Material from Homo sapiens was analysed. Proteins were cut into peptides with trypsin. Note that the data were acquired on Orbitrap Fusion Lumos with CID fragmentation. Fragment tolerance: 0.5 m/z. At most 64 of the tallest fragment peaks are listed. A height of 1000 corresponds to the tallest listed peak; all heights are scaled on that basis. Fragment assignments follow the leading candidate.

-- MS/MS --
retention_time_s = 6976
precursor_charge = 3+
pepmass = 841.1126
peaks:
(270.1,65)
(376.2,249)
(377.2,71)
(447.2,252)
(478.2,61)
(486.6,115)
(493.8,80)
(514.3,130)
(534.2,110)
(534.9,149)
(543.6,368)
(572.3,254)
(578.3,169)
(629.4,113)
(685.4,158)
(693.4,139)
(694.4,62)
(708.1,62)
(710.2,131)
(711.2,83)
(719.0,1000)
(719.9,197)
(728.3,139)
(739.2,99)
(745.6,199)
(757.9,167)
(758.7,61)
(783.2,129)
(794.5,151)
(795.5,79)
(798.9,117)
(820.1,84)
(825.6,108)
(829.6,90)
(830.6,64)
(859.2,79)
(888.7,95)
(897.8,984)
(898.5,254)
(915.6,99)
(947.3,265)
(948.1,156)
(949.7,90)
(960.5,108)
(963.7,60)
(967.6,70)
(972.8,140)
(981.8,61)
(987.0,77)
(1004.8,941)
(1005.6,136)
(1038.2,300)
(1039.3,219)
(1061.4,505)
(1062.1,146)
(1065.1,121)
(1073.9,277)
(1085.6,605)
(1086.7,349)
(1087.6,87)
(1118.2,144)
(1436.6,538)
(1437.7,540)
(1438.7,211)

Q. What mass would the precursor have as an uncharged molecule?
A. The m/z less the proton mass (1.00728), all multiplied by 3, is 2520.316 Da.

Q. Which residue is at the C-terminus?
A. K, that is, lysine.

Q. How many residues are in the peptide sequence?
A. Number of residues: 18.

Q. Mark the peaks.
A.
376.2 → y1 +K[+229.1629]
447.2 → y2 +A
578.3 → y3 +M
693.4 → y4 +D
794.5 → y5 +T
1436.6 → y10
719.0 → y10 2+
897.8 → y11 2+ +K[+229.1629]
947.3 → y12 2+ +V
1004.8 → y13 2+ +D
1061.4 → y14 2+ +L
745.6 → y15 3+ +L
783.2 → y16 3+ +I
514.3 → b5
629.4 → b6 +D
728.3 → b7 +V
1085.6 → b8 +K[+229.1629]
543.6 → b8 2+
685.4 → b10 2+ +PW
972.8 → b15 2+
1038.2 → b16 2+ +M
1073.9 → b17 2+ +A
270.1 → b3-H2O
377.2 → y1 13C
694.4 → y4 13C
795.5 → y5 13C
1086.7 → b8 13C
1437.7 → y10 13C

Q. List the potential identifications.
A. SSILLDVK[+229.1629]PWDDETDMAK[+229.1629]
Conf.: 99%

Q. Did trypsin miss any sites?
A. Missed cleavages: none.

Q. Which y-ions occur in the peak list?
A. y1, y2, y3, y4, y5, y10, y11, y12, y13, y14, y15 and y16.

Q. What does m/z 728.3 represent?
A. The ion b7 gives the peak at m/z 728.3; it corresponds to the first 7 residues (SSILLDV), charge 1+.

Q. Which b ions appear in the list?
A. b5, b6, b7, b8, b10, b15, b16 and b17.